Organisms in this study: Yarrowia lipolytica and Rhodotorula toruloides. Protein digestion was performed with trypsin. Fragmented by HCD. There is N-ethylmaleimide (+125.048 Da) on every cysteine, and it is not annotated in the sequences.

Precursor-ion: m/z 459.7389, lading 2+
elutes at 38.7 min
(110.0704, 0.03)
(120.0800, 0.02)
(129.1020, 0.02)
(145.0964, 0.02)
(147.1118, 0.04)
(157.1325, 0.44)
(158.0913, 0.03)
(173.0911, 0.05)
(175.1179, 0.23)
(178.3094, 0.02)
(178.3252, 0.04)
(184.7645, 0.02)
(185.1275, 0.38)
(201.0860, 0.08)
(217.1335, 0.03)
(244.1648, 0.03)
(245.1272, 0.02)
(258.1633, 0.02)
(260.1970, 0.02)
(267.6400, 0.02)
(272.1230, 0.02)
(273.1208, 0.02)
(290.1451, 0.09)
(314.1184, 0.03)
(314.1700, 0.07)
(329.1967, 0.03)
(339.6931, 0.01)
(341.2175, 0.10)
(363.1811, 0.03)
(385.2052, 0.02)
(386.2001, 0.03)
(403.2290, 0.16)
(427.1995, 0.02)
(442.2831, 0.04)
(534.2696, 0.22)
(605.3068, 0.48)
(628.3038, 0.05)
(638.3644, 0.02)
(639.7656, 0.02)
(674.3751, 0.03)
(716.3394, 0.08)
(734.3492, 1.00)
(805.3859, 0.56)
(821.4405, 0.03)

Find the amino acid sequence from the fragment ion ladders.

Since the precursor at m/z 459.7389 has charge 2+, its neutral mass is 917.463 Da.

y ladder, starting at 19.018 for water plus a proton, read from the C-terminus:
y1 175.1179: +156.1001 = R
y2 290.1451: +115.0272 = D
y3 403.2290: +113.0839 = L/I
y4 534.2696: +131.0406 = M
y5 605.3068: +71.0372 = A
y6 734.3492: +129.0424 = E
y7 805.3859: +71.0367 = A
Step from the last y ion to MH+: 113.08 = L/I

The b ions, taken from the N-terminus, build up from a proton (1.007):
b2 185.1275: +184.1202 = perhaps A + L/I (order unknown)
b3 314.1700: +129.0425 = E
b4 385.2052: +71.0352 = A

Assigned peptide LAEAMLDR, theoretical mass 917.464 Da. Note that the steps do not separate L from I.

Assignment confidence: 99%
Explained peaks: a2 157.1325 | y1-NH3 158.0913 | int AE-CO 173.0911 | y1 175.1179 | b2 185.1275 | int AE 201.0860 | y4++ 267.6400 | int AEA 272.1230 | y2-NH3 273.1208 | y2 290.1451 | b3 314.1700 | b4 385.2052 | y3-NH3 386.2001 | y3 403.2290 | y4 534.2696 | y5 605.3068 | y6-H2O 716.3394 | y6 734.3492 | y7 805.3859